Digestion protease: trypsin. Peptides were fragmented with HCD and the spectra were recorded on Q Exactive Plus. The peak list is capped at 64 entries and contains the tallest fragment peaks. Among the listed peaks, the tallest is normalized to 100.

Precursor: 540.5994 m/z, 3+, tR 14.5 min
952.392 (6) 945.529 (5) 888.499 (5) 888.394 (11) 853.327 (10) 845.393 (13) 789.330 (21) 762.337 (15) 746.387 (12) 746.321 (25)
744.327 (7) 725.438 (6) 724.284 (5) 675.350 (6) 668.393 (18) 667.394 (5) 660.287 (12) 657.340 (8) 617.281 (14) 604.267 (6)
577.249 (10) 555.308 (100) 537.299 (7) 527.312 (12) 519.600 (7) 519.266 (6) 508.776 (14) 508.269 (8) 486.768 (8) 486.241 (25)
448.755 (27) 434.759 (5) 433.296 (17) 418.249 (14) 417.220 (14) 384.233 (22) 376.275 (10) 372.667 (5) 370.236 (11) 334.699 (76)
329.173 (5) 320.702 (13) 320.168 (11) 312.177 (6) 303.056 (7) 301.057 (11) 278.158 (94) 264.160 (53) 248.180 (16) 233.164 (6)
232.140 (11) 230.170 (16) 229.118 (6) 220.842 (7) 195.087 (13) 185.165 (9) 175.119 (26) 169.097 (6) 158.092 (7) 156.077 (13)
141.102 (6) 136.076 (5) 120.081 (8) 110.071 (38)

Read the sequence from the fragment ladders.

Converting the precursor at m/z 540.5994 (3+) to neutral mass gives 1618.776 Da.

Starting from water plus a proton (19.018), the y series reads from the C-terminus:
y1 175.119: +156.101 = R
y2 232.140: +57.021 = G
y4 417.220: +185.080 = a gap that may be A + N, or G + Q (this step gives no order)
y5 577.249: +160.029 = C(+57.02)
y6 724.284: +147.035 = M(+15.99)
y7 853.327: +129.043 = E
y8 952.392: +99.065 = V
Gap between the last y ion and the whole peptide (MH+): 667.39 = residues not identified by this step

Here is the b series, read from the N-terminus and starting from a proton (1.007):
b2 418.249: +417.242 = a gap that may be G + M, or S + T, after taking off the terminal +229.16 (this step gives no order)
b3 555.308: +137.059 = H
b4 668.393: +113.085 = L/I

Partial sequence: [gap 417.242]HLVEM(+15.99)C(+57.02)[gap 185.080]GR. Each L may be isoleucine.

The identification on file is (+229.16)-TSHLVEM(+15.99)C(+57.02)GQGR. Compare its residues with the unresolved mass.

The gap of 417.242 is (+229.16)-TS, calculated 417.243.
The gap of 185.080 is GQ, calculated 185.080.
The whole peptide comes to 1618.776 Da, against 1618.776 measured.

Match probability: 99%
Peak labels: imm. H (110.071) | y_1-NH3 (158.092) | y_1 (175.119) | internal VE (229.118) | tag ion (230.170) | y_2 (232.140) | b_3^2+ (278.158) | b_4^2+ (334.699) | b_5^2+ (384.233) | y_4 (417.220) | b_2 (418.249) | b_6^2+ (448.755) | p-CH4SO^3+ (519.266) | p-CH4SO^3+ isotope (519.600) | a_3 (527.312) | b_3-H2O (537.299) | b_3 (555.308) | y_5 (577.249) | y_6-CH4SO (660.287) | b_4 (668.393) | y_6 (724.284) | y_7-CH4SO (789.330) | y_7 (853.327) | y_8-CH4SO (888.394) | y_8 (952.392)